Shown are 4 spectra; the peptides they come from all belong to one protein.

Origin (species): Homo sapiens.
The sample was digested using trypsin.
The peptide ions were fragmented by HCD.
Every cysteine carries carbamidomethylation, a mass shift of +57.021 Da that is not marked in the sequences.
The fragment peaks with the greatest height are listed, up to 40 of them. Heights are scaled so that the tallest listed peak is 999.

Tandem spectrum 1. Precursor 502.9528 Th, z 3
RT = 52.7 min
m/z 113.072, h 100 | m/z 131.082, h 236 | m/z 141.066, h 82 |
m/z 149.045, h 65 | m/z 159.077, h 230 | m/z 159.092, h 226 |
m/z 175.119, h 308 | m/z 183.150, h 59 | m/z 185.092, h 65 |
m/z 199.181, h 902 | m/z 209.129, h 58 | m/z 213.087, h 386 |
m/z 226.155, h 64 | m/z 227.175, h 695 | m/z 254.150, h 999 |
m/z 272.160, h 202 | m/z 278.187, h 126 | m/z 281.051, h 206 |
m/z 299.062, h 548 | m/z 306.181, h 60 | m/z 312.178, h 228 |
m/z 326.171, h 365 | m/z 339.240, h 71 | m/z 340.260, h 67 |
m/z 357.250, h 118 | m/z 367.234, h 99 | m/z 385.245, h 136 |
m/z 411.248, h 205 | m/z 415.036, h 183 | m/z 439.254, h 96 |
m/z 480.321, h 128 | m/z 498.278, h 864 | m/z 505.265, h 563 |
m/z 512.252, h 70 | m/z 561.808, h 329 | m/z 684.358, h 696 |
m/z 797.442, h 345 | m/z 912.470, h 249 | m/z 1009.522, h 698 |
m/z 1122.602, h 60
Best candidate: GTLILPN[Deamidated]LWSVHR
Match confidence: very high
Assigned peaks:
* 175.119 = y1
* 312.178 = y2
* 411.248 = y3
* 498.278 = y4
* 684.358 = y5
* 797.442 = y6
* 912.470 = y7
* 1009.522 = y8
* 505.265 = y8²⁺
* 1122.602 = y9
* 561.808 = y9²⁺
* 159.077 = b2
* 272.160 = b3
* 385.245 = b4
* 141.066 = b2-H2O
* 254.150 = b3-H2O
* 367.234 = b4-H2O
* 480.321 = b5-H2O
* 131.082 = a2
* 357.250 = a4
* 185.092 = internal-PN[Deamidated]-CO
* 199.181 = internal-LI-CO
* 213.087 = internal-PN[Deamidated]
* 227.175 = internal-LI
* 326.171 = internal-LPN[Deamidated]
* 340.260 = internal-LIL
* 439.254 = internal-ILPN[Deamidated]
* 512.252 = internal-PN[Deamidated]LW
* 159.092 = W immonium

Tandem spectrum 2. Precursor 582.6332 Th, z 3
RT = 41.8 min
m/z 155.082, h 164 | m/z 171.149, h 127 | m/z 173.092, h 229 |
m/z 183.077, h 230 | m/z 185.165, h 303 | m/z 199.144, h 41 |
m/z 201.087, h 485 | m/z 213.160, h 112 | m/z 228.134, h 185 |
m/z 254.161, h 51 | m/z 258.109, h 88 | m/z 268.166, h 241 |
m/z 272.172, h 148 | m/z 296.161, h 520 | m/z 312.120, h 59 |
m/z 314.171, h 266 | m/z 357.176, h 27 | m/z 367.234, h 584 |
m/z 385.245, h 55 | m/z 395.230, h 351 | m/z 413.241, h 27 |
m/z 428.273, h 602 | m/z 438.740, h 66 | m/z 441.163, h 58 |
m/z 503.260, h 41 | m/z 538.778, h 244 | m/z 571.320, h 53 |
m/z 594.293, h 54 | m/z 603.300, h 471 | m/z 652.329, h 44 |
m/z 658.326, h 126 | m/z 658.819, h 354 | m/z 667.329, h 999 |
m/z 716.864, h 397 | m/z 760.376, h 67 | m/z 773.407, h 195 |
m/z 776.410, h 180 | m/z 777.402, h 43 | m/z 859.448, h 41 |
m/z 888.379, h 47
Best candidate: EALVQQ[Deamidated]AEVFSDRPR
Match confidence: very high
Assigned peaks:
* 272.172 = y2
* 428.273 = y3
* 777.402 = y6
* 438.740 = y7²⁺
* 503.260 = y8²⁺
* 538.778 = y9²⁺
* 603.300 = y10²⁺
* 667.329 = y11²⁺
* 716.864 = y12²⁺
* 773.407 = y13²⁺
* 201.087 = b2
* 314.171 = b3
* 413.241 = b4
* 254.161 = y2-H2O
* 760.376 = y6-NH3
* 859.448 = y7-NH3
* 594.293 = y10-H2O²⁺
* 658.326 = y11-H2O²⁺
* 658.819 = y11-NH3²⁺
* 183.077 = b2-H2O
* 296.161 = b3-H2O
* 395.230 = b4-H2O
* 652.329 = b6-H2O
* 173.092 = a2
* 385.245 = a4
* 185.165 = internal-LV-CO
* 213.160 = internal-LV
* 228.134 = internal-VQ
* 258.109 = internal-QQ[Deamidated]
* 357.176 = internal-VQQ[Deamidated]

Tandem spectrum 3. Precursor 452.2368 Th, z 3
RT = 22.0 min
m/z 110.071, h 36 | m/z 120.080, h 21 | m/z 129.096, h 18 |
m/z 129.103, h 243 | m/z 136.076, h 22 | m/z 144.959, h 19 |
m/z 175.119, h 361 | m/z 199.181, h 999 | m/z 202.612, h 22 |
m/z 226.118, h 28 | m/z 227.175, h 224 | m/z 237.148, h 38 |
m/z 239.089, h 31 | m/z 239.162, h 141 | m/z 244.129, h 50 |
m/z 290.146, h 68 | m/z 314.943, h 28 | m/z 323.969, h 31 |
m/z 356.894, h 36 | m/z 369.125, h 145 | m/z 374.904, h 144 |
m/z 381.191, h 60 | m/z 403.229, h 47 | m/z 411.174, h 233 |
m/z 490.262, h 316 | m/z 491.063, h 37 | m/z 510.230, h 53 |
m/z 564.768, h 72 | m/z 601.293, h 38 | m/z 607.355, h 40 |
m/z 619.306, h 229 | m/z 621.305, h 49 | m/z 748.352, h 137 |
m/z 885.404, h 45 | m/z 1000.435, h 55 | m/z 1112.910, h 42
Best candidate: IIKDHQ[Deamidated]ESLDR
Match confidence: very high
Assigned peaks:
* 175.119 = y1
* 290.146 = y2
* 403.229 = y3
* 490.262 = y4
* 619.306 = y5
* 748.352 = y6
* 885.404 = y7
* 1000.435 = y8
* 564.768 = y9²⁺
* 621.305 = y10²⁺
* 227.175 = b2
* 607.355 = b5
* 601.293 = y5-H2O
* 199.181 = a2
* 244.129 = internal-KD
* 381.191 = internal-KDH
* 510.230 = internal-KDHQ[Deamidated]
* 110.071 = H immonium

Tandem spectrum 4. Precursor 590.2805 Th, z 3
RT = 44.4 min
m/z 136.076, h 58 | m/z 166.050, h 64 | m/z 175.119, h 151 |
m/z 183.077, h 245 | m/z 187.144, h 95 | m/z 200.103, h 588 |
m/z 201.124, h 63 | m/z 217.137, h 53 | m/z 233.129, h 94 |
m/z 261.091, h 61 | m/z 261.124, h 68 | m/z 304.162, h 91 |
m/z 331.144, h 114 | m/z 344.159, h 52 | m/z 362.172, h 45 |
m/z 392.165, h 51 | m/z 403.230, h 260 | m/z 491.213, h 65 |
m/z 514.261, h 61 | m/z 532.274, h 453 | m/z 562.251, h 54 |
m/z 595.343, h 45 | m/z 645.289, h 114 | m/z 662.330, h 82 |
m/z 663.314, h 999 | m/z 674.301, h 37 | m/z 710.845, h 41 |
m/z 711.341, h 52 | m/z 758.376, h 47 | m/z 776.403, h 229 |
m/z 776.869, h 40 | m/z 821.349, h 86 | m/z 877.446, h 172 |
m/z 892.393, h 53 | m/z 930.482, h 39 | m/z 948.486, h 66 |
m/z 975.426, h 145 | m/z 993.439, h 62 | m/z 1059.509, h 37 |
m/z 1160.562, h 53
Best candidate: AQMPYTEATIMEVQ[Deamidated]R
Match confidence: very high
Assigned peaks:
* 175.119 = y1
* 304.162 = y2
* 403.230 = y3
* 532.274 = y4
* 663.314 = y5
* 776.403 = y6
* 877.446 = y7
* 948.486 = y8
* 200.103 = b2
* 331.144 = b3
* 821.349 = b7
* 892.393 = b8
* 993.439 = b9
* 514.261 = y4-H2O
* 930.482 = y8-H2O
* 1059.509 = y9-H2O
* 1160.562 = y10-H2O
* 710.845 = y12-H2O²⁺
* 711.341 = y12-NH3²⁺
* 183.077 = b2-NH3
* 674.301 = b6-H2O
* 975.426 = b9-H2O
* 233.129 = internal-PY-CO
* 261.091 = internal-ME
* 261.124 = internal-PY
* 344.159 = internal-PYT-H2O
* 362.172 = internal-PYT
* 392.165 = internal-MPY
* 491.213 = internal-PYTE
* 562.251 = internal-PYTEA
* 136.076 = Y immonium

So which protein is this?
Cytochrome P450 2U1 (CYP2U1, Q7Z449).

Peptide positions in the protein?
EALVQQAEVFSDRPR (138-152), IIKDHQESLDR (301-311), AQMPYTEATIMEVQR (398-412), GTLILPNLWSVHR (439-451).

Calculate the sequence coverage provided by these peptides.
Of the 544 residues in the protein, the peptides cover 54, or 10%.